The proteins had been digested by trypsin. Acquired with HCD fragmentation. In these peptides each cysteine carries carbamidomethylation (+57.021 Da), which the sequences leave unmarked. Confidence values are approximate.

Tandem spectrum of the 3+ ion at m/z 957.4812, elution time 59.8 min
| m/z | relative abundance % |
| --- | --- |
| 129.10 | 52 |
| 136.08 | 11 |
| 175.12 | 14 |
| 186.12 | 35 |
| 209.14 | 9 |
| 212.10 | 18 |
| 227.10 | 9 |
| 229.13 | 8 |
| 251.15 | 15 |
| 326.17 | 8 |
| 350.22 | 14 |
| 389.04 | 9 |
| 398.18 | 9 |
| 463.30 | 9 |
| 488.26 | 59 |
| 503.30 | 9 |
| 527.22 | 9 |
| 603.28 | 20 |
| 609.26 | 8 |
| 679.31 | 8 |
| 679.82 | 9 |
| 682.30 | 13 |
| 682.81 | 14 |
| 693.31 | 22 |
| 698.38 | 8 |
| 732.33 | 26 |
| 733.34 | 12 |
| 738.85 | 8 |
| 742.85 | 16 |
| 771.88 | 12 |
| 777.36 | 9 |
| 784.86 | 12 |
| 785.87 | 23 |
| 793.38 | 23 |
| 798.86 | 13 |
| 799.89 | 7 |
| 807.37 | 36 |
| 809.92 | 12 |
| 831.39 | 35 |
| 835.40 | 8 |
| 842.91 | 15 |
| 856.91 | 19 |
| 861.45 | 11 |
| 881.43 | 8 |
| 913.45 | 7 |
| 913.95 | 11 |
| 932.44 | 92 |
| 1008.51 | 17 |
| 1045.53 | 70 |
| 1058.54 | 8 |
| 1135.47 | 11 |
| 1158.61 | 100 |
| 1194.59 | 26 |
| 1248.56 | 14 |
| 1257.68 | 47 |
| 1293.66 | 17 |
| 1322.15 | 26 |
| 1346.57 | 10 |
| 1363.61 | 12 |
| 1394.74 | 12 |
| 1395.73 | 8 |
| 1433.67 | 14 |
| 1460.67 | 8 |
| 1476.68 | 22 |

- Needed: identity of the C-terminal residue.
  Arginine, symbol R.

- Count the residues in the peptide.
  Number of residues: 24.

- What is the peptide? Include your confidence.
  - [+43.0058]-GKPNWEHLNEDLHVLITVEDAQNR | 98%

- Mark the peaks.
  175.12 is y(1), 212.10 is b(2)-17, 229.13 is b(2), 251.15 is int HL, 350.22 is int LHV, 398.18 is int PNW, 463.30 is int LHVL, 488.26 is y(4), 527.22 is int PNWE, 603.28 is y(5), 682.30 is b(11)^2+, 682.81 is b(11)^2+ isotope, 732.33 is y(6), 738.85 is b(12)^2+, 777.36 is int PNWEHL, 798.86 is b(13)-17^2+, 807.37 is b(13)^2+, 831.39 is y(7), 856.91 is b(14)^2+, 881.43 is y(22)^3+, 913.45 is b(15)^2+, 913.95 is b(15)^2+ isotope, 932.44 is y(8), 1045.53 is y(9), 1058.54 is y(18)^2+, 1158.61 is y(10), 1248.56 is b(10), 1257.68 is y(11), 1346.57 is b(11)-17, 1363.61 is b(11), 1394.74 is y(12), 1476.68 is b(12)